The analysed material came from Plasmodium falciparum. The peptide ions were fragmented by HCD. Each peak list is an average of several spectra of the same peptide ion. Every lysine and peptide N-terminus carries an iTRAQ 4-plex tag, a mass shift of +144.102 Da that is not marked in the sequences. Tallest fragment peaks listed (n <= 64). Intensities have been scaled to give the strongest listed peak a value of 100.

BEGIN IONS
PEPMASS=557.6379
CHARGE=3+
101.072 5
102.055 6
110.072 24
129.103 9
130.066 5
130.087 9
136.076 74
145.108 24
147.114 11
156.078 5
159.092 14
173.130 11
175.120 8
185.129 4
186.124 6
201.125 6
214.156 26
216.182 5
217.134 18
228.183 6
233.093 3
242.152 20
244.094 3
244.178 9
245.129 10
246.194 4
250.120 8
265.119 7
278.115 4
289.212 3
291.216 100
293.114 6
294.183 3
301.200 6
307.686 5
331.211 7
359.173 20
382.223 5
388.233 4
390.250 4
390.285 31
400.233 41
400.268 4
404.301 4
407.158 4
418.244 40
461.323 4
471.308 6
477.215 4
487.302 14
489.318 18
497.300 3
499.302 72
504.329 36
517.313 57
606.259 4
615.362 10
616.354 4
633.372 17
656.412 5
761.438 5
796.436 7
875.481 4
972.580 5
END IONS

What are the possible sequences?
1. VSSVPFNYENVK (very high)

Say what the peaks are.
{"291.216": "y1", "390.285": "y2", "504.329": "y3", "633.372": "y4", "796.436": "y5", "244.178": "b1", "331.211": "b2", "418.244": "b3", "517.313": "b4", "761.438": "b6", "875.481": "b7", "487.302": "y3-NH3", "615.362": "y4-H2O", "400.233": "b3-H2O", "499.302": "b4-H2O", "216.182": "a1", "390.250": "a3", "489.318": "a4", "217.134": "int PF-CO", "244.094": "int EN", "245.129": "int PF", "250.120": "int NY-CO", "265.119": "int YE-CO", "278.115": "int NY", "293.114": "int YE", "359.173": "int PFN", "407.158": "int NYE", "102.055": "immonium E", "136.076": "immonium Y", "145.108": "tag ion"}

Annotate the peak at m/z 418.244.
m/z 418.244 is labelled b3, which refers to the first 3 residues (VSS), charge 1+.